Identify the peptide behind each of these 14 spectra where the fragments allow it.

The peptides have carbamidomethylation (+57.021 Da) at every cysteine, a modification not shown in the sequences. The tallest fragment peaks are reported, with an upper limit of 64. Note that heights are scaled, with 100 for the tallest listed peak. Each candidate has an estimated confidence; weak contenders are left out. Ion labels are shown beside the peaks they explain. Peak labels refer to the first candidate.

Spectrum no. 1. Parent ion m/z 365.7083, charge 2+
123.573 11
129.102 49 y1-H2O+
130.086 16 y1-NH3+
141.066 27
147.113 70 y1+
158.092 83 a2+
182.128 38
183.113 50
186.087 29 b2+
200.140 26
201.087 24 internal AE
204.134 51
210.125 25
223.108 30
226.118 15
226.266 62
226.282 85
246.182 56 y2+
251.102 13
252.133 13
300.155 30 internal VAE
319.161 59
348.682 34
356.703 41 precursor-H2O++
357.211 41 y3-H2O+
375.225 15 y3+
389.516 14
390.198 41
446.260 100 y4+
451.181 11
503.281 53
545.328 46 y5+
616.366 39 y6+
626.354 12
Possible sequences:
- NAVAEVK [high, 99%]
Mods: none
Error: -0.1 ppm
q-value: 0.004

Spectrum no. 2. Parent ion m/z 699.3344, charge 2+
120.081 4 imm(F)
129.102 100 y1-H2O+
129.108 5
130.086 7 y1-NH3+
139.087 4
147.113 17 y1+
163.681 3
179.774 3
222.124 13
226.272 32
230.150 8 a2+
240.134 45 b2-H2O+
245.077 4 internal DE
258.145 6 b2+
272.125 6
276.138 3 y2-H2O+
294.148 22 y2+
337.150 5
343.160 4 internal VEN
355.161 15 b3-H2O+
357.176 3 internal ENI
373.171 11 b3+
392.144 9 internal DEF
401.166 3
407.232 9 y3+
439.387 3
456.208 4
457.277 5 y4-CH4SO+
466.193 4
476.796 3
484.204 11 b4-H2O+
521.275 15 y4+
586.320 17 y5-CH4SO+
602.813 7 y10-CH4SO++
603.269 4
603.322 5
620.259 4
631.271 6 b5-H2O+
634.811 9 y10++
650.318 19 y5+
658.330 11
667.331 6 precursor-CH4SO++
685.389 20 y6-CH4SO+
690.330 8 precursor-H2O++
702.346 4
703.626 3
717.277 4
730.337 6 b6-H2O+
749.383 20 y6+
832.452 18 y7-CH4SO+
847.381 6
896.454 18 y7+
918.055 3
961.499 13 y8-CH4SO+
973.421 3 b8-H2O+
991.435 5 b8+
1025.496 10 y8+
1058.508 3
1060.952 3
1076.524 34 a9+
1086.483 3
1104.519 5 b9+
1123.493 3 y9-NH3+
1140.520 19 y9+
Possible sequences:
- EKDEFVENIM[+15.9949]K [high, 99%]
Mods: oxidation on M10
Error: -0.1 ppm
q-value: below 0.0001

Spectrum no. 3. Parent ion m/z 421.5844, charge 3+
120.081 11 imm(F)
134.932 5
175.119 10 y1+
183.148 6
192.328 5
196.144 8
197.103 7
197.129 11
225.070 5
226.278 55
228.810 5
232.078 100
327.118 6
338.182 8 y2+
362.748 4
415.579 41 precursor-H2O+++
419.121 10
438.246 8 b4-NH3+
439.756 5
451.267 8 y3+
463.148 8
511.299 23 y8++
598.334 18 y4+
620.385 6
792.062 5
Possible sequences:
- QLGRPIFIYR [high, 99%]
Mods: none
Error: +1.5 ppm
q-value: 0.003

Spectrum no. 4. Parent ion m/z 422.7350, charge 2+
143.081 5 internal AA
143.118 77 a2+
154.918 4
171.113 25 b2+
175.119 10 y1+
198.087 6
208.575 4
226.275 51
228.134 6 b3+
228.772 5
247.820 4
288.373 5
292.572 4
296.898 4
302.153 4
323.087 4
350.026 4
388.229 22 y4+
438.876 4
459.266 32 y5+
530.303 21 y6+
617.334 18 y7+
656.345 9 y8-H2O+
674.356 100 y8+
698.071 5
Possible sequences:
- GLGSAAAAAR [high, 99%]
Mods: none
Error: -1.0 ppm
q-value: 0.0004

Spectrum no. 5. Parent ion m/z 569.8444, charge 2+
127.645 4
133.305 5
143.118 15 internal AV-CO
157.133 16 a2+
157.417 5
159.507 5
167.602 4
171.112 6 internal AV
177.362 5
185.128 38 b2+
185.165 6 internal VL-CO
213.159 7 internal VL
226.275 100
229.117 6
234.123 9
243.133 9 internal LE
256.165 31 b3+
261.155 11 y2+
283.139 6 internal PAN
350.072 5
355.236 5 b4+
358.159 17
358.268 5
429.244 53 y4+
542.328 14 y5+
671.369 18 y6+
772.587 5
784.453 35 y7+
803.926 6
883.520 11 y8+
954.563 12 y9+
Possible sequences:
- LAAVLELPANK [high, 99%]
Mods: none
Error: -1.3 ppm
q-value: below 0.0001

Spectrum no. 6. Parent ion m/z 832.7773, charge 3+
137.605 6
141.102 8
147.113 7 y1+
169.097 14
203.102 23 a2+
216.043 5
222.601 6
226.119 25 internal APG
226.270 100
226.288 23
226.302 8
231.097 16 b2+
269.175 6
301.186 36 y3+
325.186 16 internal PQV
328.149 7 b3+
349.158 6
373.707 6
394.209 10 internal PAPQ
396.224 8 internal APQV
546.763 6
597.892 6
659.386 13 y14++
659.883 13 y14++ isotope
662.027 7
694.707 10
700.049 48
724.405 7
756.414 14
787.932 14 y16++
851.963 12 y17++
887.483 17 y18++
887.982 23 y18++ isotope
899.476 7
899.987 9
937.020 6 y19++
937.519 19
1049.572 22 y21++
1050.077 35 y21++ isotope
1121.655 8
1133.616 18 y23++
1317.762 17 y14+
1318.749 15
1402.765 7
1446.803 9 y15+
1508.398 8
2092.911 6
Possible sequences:
- TEPAPQVAQQEPVAPSRPAAVAPGK [high, 99%]
Mods: none
Error: -1.3 ppm
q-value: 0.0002

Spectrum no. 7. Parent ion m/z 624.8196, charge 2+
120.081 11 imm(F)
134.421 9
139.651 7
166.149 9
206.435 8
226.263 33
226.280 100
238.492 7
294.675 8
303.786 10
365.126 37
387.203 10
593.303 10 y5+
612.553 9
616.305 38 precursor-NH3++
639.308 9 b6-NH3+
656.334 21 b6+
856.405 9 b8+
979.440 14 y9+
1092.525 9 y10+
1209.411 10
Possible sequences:
- RLEAADEAFAR [fairly high, 90%]
Mods: none
Error: -1.0 ppm
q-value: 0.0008

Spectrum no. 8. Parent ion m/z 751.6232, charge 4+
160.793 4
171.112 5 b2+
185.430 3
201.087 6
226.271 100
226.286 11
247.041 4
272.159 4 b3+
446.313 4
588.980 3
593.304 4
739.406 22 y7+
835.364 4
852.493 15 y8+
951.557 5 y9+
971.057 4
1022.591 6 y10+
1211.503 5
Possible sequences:
- IGTAEVESALTEHPDCAEAAVIGVDHALK [low, 60%]
- other [low, 40%]

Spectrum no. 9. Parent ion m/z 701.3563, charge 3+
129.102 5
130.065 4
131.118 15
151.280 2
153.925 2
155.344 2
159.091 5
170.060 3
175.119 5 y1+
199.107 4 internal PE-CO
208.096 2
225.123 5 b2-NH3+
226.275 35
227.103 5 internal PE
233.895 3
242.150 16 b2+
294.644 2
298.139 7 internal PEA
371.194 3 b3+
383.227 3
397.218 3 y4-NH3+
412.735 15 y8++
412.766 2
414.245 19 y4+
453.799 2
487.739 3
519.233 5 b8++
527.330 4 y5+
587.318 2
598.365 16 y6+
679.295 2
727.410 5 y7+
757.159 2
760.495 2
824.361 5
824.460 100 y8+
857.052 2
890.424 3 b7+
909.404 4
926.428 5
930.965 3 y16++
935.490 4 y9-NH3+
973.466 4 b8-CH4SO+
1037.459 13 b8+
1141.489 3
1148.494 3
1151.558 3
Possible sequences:
- LQEEKFDM[+15.9949]LQPEAIPAAR [high, 99%]
Mods: oxidation on M8
Error: -2.1 ppm
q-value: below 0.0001

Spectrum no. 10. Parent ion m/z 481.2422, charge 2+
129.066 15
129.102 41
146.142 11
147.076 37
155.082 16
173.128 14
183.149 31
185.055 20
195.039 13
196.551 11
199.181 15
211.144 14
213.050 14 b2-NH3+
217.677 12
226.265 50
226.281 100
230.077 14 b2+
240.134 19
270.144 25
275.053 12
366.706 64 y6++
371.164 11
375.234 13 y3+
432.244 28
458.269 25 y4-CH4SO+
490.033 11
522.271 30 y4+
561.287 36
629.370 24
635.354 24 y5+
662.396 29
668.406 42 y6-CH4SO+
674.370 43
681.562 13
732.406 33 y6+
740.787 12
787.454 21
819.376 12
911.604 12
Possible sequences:
- DNPLM[+15.9949]SIR [high, 99%]
Mods: oxidation on M5
Error: -0.0 ppm
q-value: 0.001

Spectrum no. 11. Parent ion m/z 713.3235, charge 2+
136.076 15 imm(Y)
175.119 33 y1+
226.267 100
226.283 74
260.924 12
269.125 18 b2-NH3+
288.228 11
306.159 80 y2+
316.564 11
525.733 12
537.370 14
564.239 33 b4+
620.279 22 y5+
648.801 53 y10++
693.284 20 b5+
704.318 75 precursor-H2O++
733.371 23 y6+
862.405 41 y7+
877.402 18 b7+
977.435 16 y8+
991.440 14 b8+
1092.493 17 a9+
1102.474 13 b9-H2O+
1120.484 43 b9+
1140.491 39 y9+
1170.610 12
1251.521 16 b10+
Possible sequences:
- ERYDEIANEMR [high, 99%]
Mods: none
Error: -2.1 ppm
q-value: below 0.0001

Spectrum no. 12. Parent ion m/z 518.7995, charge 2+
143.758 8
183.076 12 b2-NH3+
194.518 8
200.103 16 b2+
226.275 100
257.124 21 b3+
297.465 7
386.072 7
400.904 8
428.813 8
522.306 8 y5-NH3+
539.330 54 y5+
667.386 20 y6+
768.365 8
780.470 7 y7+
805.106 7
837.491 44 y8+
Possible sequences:
- AQGLQPPLGR [fairly high, 90%]
Mods: none
Error: +1.8 ppm
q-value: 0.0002

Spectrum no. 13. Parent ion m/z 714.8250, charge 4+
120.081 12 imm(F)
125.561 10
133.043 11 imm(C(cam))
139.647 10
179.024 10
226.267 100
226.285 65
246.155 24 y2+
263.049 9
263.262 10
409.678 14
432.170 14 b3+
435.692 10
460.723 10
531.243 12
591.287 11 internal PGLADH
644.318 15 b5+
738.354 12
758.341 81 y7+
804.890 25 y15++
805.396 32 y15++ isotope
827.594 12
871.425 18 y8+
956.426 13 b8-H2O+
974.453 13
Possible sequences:
- M[+15.9949]FHIVDTNCNPGLADHFIPANDDAR [fairly high, 90%]
Mods: oxidation on M1
Error: -1.6 ppm
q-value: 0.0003

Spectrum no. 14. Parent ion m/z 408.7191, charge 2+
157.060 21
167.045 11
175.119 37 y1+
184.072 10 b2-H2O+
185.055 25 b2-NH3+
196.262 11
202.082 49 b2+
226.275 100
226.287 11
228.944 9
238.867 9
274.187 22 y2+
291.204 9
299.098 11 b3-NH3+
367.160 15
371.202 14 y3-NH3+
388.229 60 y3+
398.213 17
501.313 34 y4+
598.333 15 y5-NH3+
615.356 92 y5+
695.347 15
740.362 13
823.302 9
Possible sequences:
- SNNINVR [high, 99%]
Mods: none
Error: -1.6 ppm
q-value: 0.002

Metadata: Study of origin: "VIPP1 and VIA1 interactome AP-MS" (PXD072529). Organisms in this study: Synechocystis sp. PCC 6803 and Chlamydomonas reinhardtii. Conditions of this sample: extract: co-immunoprecipitation eluate, in-gel trypsin digest. Digestion enzyme: trypsin. Fragmentation method: HCD.